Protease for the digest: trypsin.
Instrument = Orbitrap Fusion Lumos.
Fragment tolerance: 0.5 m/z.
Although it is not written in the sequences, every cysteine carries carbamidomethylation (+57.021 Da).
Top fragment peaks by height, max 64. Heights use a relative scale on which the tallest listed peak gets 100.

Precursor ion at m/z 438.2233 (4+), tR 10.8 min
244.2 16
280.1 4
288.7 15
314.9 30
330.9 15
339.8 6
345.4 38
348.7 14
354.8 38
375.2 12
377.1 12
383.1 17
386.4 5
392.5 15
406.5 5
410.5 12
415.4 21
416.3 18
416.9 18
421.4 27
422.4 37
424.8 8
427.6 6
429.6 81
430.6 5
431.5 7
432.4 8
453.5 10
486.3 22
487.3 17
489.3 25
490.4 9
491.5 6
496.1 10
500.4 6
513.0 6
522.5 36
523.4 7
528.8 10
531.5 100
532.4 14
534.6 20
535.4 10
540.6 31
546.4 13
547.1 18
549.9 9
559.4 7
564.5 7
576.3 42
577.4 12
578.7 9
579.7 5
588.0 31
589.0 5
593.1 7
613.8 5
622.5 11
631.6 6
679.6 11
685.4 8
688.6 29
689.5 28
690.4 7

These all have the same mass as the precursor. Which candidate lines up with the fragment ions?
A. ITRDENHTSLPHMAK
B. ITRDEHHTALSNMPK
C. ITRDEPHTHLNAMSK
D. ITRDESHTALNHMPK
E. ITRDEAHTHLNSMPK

It's B: ITRDEHHTALSNMPK.

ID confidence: 99%
Matched peaks: y2 244.2 | y3 375.2 | y4 489.3 | y5 576.3 | y6++ 345.4 | y8++ 431.5 | b4 486.3 | b8++ 496.1 | b9++ 531.5 | b9+++ 354.8 | b10++ 588.0 | b12++ 688.6 | b9-H2O++ 522.5 | y11+++ or y8-H2O++ 422.4 | y4 13C 490.4 | y5 13C 577.4